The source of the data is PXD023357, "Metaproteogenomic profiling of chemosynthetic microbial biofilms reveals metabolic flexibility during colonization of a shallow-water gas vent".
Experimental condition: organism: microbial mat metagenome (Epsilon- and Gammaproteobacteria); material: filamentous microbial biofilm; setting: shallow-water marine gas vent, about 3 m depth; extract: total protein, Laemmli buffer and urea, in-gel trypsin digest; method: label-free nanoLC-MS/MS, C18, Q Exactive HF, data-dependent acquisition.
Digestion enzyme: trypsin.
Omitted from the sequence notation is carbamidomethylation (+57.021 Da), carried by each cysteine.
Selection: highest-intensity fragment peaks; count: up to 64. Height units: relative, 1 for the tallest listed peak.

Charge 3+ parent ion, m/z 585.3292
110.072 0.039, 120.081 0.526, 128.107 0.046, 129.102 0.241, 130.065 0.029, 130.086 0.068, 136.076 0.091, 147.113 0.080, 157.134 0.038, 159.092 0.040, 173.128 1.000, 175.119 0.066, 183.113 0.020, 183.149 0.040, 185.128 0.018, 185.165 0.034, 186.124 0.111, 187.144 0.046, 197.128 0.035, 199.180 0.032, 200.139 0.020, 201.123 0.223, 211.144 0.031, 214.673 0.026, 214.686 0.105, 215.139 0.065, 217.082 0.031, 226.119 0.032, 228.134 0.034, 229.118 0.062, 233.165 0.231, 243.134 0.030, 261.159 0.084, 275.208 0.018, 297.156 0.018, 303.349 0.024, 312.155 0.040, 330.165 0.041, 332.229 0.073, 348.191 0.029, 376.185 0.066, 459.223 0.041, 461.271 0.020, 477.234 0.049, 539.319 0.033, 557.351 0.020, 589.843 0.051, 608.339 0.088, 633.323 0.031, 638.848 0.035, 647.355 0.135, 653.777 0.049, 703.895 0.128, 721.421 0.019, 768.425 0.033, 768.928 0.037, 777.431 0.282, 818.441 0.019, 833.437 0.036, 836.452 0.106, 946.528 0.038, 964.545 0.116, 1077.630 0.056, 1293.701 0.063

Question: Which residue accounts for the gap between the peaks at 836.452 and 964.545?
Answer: The difference is 128.093, which corresponds to lysine (K), residue mass 128.095.

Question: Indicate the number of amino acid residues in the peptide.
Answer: The peptide has 15 residues.

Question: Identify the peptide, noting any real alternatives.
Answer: SLFLDTLKDIFEGKK - secure

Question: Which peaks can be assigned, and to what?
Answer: 120.081 Imm-F, 129.102 y1-H2O+, 130.086 y1-NH3+, 147.113 y1+, 173.128 a2+, 183.113 b2-H2O+, 186.124 int(GK), 187.144 int(TL-CO), 197.128 int(TL-H2O), 201.123 b2+, 215.139 int(TL), 217.082 int(DT), 229.118 int(LD), 233.165 int(LF-CO), 261.159 int(LF), 275.208 y2+, 312.155 int(LDT-H2O), 330.165 int(LDT), 332.229 y3+, 348.191 b3+, 376.185 int(FLD), 461.271 b4+, 477.234 int(FLDT), 539.319 y9++, 589.843 y10++, 608.339 y5+, 638.848 b11-NH3++, 647.355 b11++, 703.895 y12++, 721.421 y6+, 768.425 y13-H2O++, 768.928 y13-H2O++ iso1, 777.431 y13++, 818.441 y7-H2O+, 836.452 y7+, 946.528 y8-H2O+, 964.545 y8+, 1077.630 y9+, 1293.701 b11+

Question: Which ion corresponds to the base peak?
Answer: For m/z 173.128, the assignment is a2+: the first 2 residues (SL), charge 1+, minus CO.

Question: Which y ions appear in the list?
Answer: y1, y2, y3, y5, y6, y7, y8, y9, y10, y12 and y13.